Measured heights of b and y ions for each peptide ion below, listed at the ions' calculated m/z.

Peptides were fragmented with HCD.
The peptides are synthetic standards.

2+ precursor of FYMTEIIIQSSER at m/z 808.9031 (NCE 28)
175.119	70	y1
304.162	50	y2
311.139	779	b2
391.194	90	y3
442.180	120	b3
478.226	290	y4
543.227	80	b4
606.284	470	y5
653.837	20	y11++
672.270	150	b5
719.368	799	y6
735.369	20	y12++
785.354	160	b6
832.452	999	y7
898.438	80	b7
945.536	709	y8
1011.522	20	b8
1074.579	460	y9
1175.627	649	y10
1306.667	470	y11
1469.730	20	y12

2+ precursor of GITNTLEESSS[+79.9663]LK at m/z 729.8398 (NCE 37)
147.113	809	y1
171.113	999	b2
260.197	589	y2
272.160	330	b3
427.195	170	y3
601.259	270	y5
859.344	340	y7
972.429	380	y8
1073.476	260	y9

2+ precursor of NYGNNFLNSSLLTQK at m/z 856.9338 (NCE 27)
147.113	140	y1
275.171	190	y2
278.114	509	b2
335.135	190	b3
376.219	739	y3
449.178	130	b4
489.303	360	y4
563.221	120	b5
602.387	160	y5
689.419	260	y6
710.289	120	b6
718.381	80	y13++
776.451	470	y7
799.912	180	y14++
823.373	60	b7
890.494	979	y8
937.416	30	b8
1003.578	999	y9
1024.448	20	b9
1150.647	490	y10
1224.564	20	b11
1264.690	300	y11
1337.648	40	b12
1378.733	180	y12
1435.754	589	y13

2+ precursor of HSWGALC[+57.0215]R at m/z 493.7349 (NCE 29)
175.119	80	y1
225.098	619	b2
335.150	20	y2
411.178	40	b3
448.234	40	y3
519.271	40	y4
539.236	20	b5
576.292	410	y5
652.320	30	b6
762.372	879	y6
812.351	20	b7
849.404	999	y7

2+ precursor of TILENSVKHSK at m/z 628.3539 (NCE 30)
147.113	130	y1
215.139	859	b2
234.145	100	y2
328.223	190	b3
371.204	240	y3
400.225	80	y7++
457.266	60	b4
464.746	50	y8++
521.288	709	y9++
577.830	90	y10++
799.442	529	y7
928.485	549	y8
1041.569	999	y9

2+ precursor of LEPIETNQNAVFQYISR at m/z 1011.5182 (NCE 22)
175.119	10	y1
243.134	20	b2
262.151	60	y2
340.187	50	b3
375.235	40	y3
453.271	30	b4
538.298	60	y4
582.313	50	b5
666.357	50	y5
683.361	30	b6
785.386	10	y13++
797.404	20	b7
813.425	140	y6
890.455	999	y15++
912.494	50	y7
925.463	20	b8
954.976	10	y16++
983.531	30	y8
1039.505	10	b9
1097.574	50	y9
1110.543	20	b10
1209.611	60	b11
1225.632	30	y10
1339.675	50	y11
1356.679	10	b12
1440.723	60	y12
1484.738	10	b13
1569.766	40	y13

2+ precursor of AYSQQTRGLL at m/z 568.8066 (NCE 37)
132.102	70	y1
235.108	230	b2
322.140	30	b3
458.309	80	y4
559.356	250	y5
687.415	440	y6
815.473	210	y7
835.406	40	b7
892.427	70	b8
902.505	999	y8
1065.569	40	y9

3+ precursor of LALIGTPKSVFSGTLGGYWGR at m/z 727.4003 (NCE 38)
175.119	400	y1
185.128	779	b2
232.140	90	y2
298.213	460	b3
418.220	120	y3
581.283	40	y4
638.305	260	y5
695.326	999	y6
757.891	40	y14++
806.418	160	y15++
808.410	270	y7
909.458	90	y8
966.479	220	y9
1053.511	250	y10
1200.580	300	y11
1299.648	90	y12
1386.680	190	y13

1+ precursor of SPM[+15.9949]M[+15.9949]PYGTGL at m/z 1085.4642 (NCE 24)
479.163	659	b4
576.216	50	b5
607.309	999	y6
739.279	470	b6
754.344	230	y7
796.300	260	b7
897.348	629	b8
901.379	480	y8
954.370	170	b9
998.432	100	y9

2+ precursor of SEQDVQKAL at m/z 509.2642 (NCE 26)
132.102	440	y1
203.139	380	y2
217.082	999	b2
279.684	10	y5++
331.234	559	y3
345.140	240	b3
401.227	629	y7++
408.198	320	b7++
443.717	310	b8++
459.293	440	y4
460.167	330	b4
465.748	60	y8++
558.361	310	y5
559.236	350	b5
673.388	769	y6
687.294	350	b6
801.446	859	y7
815.389	160	b7
886.427	519	b8
930.489	20	y8

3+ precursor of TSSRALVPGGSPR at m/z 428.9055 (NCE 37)
175.119	160	y1
189.087	30	b2
252.132	10	b5++
272.172	80	y2
285.653	360	y6++
359.204	20	y3
416.225	170	y4
432.220	150	b4
473.247	999	y5
503.257	250	b5
548.815	30	y11++
570.299	759	y6
592.331	10	y12++
616.341	529	b6
715.410	170	b7

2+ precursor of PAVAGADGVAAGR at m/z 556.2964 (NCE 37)
169.097	999	b2
175.119	60	y1
232.140	30	y2
268.166	340	b3
303.178	30	y3
339.203	60	b4
374.215	70	y4
396.224	10	b5
473.283	20	y5
530.305	529	y6
645.331	130	y7
716.369	90	y8
773.390	480	y9
844.427	599	y10
943.496	280	y11
1014.533	160	y12

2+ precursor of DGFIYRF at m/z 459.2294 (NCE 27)
166.086	60	y1
173.056	100	b2
299.671	50	y4++
320.124	230	b3
322.187	100	y2
373.205	80	y5++
433.208	20	b4
485.251	999	y3
598.335	829	y4
745.403	200	y5
752.373	20	b6
802.425	70	y6